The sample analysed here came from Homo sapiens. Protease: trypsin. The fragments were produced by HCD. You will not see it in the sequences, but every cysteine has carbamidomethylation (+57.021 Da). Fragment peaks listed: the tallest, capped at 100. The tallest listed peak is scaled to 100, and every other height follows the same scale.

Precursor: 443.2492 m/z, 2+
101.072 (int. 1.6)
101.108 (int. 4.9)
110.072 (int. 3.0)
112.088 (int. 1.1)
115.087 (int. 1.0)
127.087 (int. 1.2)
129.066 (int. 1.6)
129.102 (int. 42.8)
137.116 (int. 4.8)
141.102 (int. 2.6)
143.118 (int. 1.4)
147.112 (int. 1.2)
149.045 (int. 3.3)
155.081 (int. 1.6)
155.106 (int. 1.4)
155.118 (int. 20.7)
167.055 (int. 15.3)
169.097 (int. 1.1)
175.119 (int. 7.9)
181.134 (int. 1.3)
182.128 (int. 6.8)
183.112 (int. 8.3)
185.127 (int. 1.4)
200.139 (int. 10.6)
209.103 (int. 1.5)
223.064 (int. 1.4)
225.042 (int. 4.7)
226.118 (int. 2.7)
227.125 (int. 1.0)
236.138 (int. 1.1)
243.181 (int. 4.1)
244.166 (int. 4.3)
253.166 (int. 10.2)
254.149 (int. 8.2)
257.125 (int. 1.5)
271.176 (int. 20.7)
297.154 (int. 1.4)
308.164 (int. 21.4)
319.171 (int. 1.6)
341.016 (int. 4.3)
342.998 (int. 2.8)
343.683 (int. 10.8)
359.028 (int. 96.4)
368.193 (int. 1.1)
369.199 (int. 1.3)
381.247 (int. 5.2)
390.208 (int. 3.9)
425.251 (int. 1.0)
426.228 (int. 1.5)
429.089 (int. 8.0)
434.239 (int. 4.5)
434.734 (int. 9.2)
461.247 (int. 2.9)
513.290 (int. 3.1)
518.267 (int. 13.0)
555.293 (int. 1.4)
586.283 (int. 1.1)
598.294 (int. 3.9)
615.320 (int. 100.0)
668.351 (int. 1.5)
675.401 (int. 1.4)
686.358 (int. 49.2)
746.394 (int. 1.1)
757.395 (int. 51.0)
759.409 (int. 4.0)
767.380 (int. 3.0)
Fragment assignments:
y1	175.12
y3	319.17
y4	390.21
y5	461.25
y6	518.27
y7	615.32
y7²⁺	308.16
y8	686.36
y8²⁺	343.68
y9	757.40
b2	200.14
b3	271.18
b5	425.25
y7-NH3	598.29
y8-H2O	668.35
b2-H2O	182.13
b2-NH3	183.11
b3-H2O	253.17
b3-NH3	254.15
a1	101.11
a3	243.18
parent-H2O²⁺	434.24
parent-NH3²⁺	434.73
internal GA-CO	101.07
internal PG-CO	127.09
internal GA	129.07
internal AP-CO	141.10
internal PG	155.08
internal AP	169.10
internal APG	226.12
internal GAAG	257.13
internal AAPG	297.15
imm. R-NH3	112.09
Sequence: KAAPGAAGSR
Match probability: 99%
Modified residues: none; Formula: C36H64N14O12; Monoisotopic mass: 884.4828 Da; Share of listed intensity explained: 60%; Backbone bonds with an ion: 8 of 9; Taxon: Homo sapiens; Observed mass: 884.484 Da; Order not shown by the fragments: G8-S9